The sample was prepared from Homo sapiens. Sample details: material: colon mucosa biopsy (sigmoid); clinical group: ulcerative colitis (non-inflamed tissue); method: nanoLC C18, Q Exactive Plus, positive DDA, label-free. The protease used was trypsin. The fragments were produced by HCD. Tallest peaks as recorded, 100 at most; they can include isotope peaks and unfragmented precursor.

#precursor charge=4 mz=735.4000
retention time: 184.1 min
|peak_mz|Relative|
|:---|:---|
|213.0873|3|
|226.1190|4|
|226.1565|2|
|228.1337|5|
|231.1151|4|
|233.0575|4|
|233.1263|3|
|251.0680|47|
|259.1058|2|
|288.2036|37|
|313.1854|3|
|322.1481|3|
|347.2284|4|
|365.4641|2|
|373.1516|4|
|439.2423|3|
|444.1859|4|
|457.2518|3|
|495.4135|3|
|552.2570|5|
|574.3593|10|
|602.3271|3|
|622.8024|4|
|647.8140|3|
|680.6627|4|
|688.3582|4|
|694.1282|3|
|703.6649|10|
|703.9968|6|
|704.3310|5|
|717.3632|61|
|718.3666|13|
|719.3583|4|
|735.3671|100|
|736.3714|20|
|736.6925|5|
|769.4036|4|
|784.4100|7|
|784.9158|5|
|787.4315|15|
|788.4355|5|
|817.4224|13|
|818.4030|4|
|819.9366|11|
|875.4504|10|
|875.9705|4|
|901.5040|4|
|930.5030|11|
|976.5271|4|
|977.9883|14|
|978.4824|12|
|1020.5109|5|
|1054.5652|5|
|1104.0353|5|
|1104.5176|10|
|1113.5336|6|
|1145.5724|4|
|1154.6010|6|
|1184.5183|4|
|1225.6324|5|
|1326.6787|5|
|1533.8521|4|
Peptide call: LSKEETVLATVQALQTASHLSQQADLR picked at isotope +1
Confidence: high
Modified residues: none
Theoretical neutral mass: 2936.5567 Da
Intensity explained: 26%
Backbone bonds with an ion: 11 of 26
Observed mass: 2937.571 Da (M+1 peak)
Peak assignments: 288.2036 = y2 | 313.1854 = int QAL | 602.3271 = y5 | 688.3582 = b6 | 719.3583 = y13-17^2+ | 769.4036 = b7-18 | 784.4100 = y14^2+ | 784.9158 = y14^2+ M+1 | 787.4315 = b7 | 788.4355 = b7 M+1 | 817.4224 = y7 | 819.9366 = y15^2+ | 875.4504 = y16-17^2+ | 930.5030 = y8 | 1054.5652 = b10-18 | 1154.6010 = y10 | 1225.6324 = y11 | 1326.6787 = y12